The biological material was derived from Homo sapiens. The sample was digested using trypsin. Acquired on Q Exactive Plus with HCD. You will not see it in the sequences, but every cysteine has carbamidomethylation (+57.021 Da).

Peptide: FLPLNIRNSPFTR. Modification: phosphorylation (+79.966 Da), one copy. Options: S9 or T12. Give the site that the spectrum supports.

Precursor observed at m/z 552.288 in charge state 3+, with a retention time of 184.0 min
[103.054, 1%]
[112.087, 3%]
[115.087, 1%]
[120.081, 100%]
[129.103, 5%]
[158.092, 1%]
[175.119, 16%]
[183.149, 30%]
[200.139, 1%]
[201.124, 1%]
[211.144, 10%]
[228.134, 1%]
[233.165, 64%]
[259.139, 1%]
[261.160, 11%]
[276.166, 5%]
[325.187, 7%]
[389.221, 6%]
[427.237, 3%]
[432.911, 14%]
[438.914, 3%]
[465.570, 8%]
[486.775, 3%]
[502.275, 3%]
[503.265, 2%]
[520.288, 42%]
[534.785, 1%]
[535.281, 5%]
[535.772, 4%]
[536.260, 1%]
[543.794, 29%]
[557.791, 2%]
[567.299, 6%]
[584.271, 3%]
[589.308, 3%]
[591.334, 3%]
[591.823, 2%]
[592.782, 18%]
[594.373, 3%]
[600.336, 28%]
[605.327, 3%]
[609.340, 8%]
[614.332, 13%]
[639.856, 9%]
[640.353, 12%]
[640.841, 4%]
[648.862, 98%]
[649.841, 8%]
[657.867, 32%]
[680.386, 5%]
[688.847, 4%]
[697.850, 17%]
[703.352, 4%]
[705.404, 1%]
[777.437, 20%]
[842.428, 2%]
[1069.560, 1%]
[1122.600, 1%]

Site assignment: S9 (FLPLNIRNS(ph)PFTR). ion(s): y(2) at 276.166 and y(4) at 520.288 | fits: S9 | does not fit: T12.

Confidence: near certain
Annotation: imm. R-NH3 (112.087); imm. F (120.081); y(1)-NH3 (158.092); y(1) (175.119); internal-LP-CO (183.149); internal-LN-CO (200.139); internal-LP (211.144); internal-LN (228.134); a(2) (233.165); y(2)-NH3 (259.139); b(2) (261.160); y(2) (276.166); internal-PLN (325.187); y(11)^3 (465.570); y(8)-H3PO4^2 (486.775); y(4)-H2O (502.275); y(4)-NH3 (503.265); y(4) (520.288); y(9)-H3PO4^2 (543.794); y(9)-NH3^2 (584.271); y(5)-H3PO4 (589.308); y(9)^2 (592.782); internal-PLNIR (594.373); y(10)-H3PO4^2 (600.336); y(11)-H3PO4^2 (648.862); y(11)-H2O^2 (688.847); y(11)^2 (697.850); y(6)-H3PO4 (703.352); y(12)-H3PO4^2 (705.404)